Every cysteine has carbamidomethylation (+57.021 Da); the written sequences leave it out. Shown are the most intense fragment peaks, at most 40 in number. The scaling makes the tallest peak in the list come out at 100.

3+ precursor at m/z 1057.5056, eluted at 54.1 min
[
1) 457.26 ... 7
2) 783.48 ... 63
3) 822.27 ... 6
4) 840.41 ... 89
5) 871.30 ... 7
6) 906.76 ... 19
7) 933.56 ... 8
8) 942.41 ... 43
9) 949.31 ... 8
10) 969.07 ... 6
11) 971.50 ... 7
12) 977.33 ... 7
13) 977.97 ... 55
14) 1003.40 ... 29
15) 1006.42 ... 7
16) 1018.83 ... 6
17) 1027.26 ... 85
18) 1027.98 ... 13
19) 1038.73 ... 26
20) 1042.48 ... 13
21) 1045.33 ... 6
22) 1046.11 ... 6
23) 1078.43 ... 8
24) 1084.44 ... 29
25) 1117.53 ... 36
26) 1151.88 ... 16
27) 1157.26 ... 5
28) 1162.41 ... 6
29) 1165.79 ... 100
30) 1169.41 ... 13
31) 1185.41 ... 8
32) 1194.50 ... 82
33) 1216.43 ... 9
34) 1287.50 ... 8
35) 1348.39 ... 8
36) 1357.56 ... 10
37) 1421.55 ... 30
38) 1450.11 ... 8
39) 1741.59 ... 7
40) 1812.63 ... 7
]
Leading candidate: QQGPGQQGPAGYGASGSAAAAAAVGGYGPTQQGPR - fairly confident
Calculated monoisotopic mass: 3169.4925 Da
Share of listed intensity explained: 88%
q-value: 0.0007
Neutral mass: 3169.495 Da
Order taken from the database: Q1-A10, G13-A20, P29-Q31, P34-R35
Assignments: 457.26 y_4; 783.48 y_7; 840.41 y_8; 871.30 b_20++; 906.76 b_21++; 933.56 b_22-H2O++; 942.41 b_22++; 949.31 b_10; 969.07 b_23-H2O++; 977.97 b_23++; 1003.40 y_9; 1006.42 b_11; 1027.26 b_24++; 1042.48 y_10-H2O; 1084.44 b_26++; 1117.53 y_11; 1165.79 b_27++; 1169.41 b_12; 1185.41 b_28-H2O++; 1194.50 b_28++; 1216.43 y_12; 1287.50 y_13; 1348.39 b_31-H2O++; 1357.56 b_31++; 1421.55 b_32++; 1450.11 b_33++; 1741.59 b_20; 1812.63 b_21

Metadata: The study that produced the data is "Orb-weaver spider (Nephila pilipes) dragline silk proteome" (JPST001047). organism=Nephila pilipes. Experimental condition: material: dragline silk. Digested with trypsin. Source instrument: LTQ Orbitrap. Fragment masses are of low resolution, good to about 0.5 m/z.